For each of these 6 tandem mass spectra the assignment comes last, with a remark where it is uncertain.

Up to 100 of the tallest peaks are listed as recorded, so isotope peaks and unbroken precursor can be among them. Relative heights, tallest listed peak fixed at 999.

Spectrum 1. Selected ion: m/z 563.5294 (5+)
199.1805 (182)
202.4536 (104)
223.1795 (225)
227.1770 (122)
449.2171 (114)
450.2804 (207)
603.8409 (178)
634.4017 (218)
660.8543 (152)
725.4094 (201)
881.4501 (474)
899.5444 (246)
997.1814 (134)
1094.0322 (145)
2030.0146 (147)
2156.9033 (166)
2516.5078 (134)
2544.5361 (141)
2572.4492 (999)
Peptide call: IKPVRPLAIETFKDFPEIGRFALR (toss-up, 60%)
Neutral mass: 2812.611 Da
Labelled peaks: 660.8543 y11²⁺, 2572.4492 y22, 450.2804 internal-PVRP, 634.4017 internal-PVRPLA

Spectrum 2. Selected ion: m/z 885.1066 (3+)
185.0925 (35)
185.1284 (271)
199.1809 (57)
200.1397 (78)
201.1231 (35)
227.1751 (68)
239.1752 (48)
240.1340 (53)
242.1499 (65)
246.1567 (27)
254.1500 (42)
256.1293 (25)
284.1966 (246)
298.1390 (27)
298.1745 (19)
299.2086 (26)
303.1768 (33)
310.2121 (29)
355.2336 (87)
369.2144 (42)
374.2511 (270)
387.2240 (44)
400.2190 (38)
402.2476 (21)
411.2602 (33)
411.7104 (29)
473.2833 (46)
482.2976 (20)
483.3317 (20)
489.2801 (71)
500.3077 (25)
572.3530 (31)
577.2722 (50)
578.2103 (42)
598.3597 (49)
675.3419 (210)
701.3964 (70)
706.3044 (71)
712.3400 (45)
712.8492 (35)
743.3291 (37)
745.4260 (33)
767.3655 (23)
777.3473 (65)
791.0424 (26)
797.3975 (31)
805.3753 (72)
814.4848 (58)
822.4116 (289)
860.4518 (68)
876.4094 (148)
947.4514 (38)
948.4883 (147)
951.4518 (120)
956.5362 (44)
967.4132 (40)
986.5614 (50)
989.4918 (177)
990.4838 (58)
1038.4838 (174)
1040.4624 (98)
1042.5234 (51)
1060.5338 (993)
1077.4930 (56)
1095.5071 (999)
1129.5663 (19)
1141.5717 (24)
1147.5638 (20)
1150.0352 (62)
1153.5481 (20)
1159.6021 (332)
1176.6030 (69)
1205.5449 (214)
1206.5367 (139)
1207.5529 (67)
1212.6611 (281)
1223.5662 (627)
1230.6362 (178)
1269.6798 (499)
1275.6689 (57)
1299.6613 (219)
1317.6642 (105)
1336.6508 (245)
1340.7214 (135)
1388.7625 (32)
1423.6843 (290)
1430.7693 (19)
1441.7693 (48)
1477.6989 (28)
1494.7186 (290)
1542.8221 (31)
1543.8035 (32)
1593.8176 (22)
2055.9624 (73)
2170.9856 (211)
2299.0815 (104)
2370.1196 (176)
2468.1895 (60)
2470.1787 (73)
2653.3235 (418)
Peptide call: ALVAKDFDEAVASLQGSEFGEDARK (near certain, 99%)
PTMs: none | Mass error: -1.9 ppm | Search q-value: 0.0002 | Protein's organism: Nitrososphaera viennensis | Neutral mass: 2652.298 Da | Order taken from the database: A1-L2, G20-E21, A23-K25
Labelled peaks: 374.2511 y3, 489.2801 y4, 675.3419 y6, 822.4116 y7, 411.7104 y7²⁺, 951.4518 y8, 1038.4838 y9, 1095.5071 y10, 1223.5662 y11, 1336.6508 y12, 1423.6843 y13, 712.3400 y13²⁺, 1494.7186 y14, 797.3975 y15²⁺, 2055.9624 y19, 2170.9856 y20, 2299.0815 y21, 1150.0352 y21²⁺, 2370.1196 y22, 185.1284 b2, 284.1966 b3, 355.2336 b4, 483.3317 b5, 598.3597 b6, 745.4260 b7, 860.4518 b8, 989.4918 b9, 1060.5338 b10, 1159.6021 b11, 1230.6362 b12, 1317.6642 b13, 805.3753 y7-NH3, 1077.4930 y10-H2O, 1205.5449 y11-H2O, 1477.6989 y14-NH3, 1042.5234 b10-H2O, 1299.6613 b13-H2O, 2653.3235 prec, 200.1397 internal-AK, 201.1231 internal-SL, 242.1499 internal-LQ, 299.2086 internal-VAK, 400.2190 internal-ASLQ

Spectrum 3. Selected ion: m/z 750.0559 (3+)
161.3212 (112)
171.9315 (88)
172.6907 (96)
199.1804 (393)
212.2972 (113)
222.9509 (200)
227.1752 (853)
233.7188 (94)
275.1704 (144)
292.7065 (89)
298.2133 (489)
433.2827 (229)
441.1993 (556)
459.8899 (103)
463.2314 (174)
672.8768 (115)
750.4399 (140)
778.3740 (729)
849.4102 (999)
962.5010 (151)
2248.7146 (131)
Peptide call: ILAYPDLDVNATLASIDGMGAK (very likely, 90%)
PTMs: none | Mass error: +0.1 ppm | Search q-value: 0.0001 | Protein's organism: Nitrososphaera viennensis | Neutral mass: 2247.146 Da | Order taken from the database: Y4-T12, S15-D17, G18-M19, G20-K22
Labelled peaks: 275.1704 y3, 463.2314 y5, 778.3740 y8, 849.4102 y9, 962.5010 y10, 227.1752 b2, 298.2133 b3, 199.1804 a2, 441.1993 internal-PDLD

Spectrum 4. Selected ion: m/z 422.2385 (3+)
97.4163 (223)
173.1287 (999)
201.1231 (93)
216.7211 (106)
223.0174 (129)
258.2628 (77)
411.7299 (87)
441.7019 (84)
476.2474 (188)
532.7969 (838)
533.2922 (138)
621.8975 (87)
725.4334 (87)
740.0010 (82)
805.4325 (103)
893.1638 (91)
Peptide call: SLIEQYVTRR (very likely, 90%)
PTMs: none | Mass error: +0.1 ppm | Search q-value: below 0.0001 | Protein's organism: Nitrososphaera viennensis | Neutral mass: 1263.694 Da | Order taken from the database: S1-L2, Q5-R10
Labelled peaks: 411.7299 y6²⁺, 476.2474 y7²⁺, 532.7969 y8²⁺, 201.1231 b2, 805.4325 y6-NH3, 173.1287 a2

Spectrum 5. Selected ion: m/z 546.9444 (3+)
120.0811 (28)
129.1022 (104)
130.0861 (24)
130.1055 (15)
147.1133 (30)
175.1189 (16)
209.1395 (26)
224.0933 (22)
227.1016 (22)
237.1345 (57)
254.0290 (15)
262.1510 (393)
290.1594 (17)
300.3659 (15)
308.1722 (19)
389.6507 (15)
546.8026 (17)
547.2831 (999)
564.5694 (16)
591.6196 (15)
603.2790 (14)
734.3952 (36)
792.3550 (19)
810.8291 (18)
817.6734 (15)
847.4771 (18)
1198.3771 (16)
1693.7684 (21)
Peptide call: HVAPEEELEKMAQK (very likely, 90%)
PTMs: none | Mass error: +1.9 ppm | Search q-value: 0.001 | Protein's organism: Nitrososphaera viennensis | Neutral mass: 1637.811 Da | Order taken from the database: H1-V2, P4-E7, E9-Q13
Labelled peaks: 147.1133 y1, 734.3952 y6, 847.4771 y7, 237.1345 b2, 308.1722 b3, 792.3550 b7, 129.1022 y1-H2O, 130.0861 y1-NH3, 290.1594 b3-H2O, 209.1395 a2, 130.1055 y1-H2O isotope

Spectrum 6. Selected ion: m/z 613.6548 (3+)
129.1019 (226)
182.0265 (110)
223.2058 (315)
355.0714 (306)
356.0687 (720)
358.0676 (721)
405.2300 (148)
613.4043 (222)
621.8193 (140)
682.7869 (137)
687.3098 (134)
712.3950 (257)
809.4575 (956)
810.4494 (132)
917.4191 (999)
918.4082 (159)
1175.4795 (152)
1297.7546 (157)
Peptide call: MVLHSFSDLPAFFSLK (toss-up, 60%)
Neutral mass: 1837.943 Da
Labelled peaks: 712.3950 y6, 809.4575 y7, 405.2300 y7²⁺, 917.4191 b8, 129.1019 y1-H2O

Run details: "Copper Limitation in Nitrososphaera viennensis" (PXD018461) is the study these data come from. The sample was taken from Nitrososphaera viennensis EN76. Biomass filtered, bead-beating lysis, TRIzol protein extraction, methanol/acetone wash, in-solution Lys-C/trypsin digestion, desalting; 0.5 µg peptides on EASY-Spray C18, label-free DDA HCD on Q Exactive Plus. Cleavage enzyme: trypsin. Run on Q Exactive Plus. Fragment peaks have been charge-reduced to 1+ wherever their charge could be determined.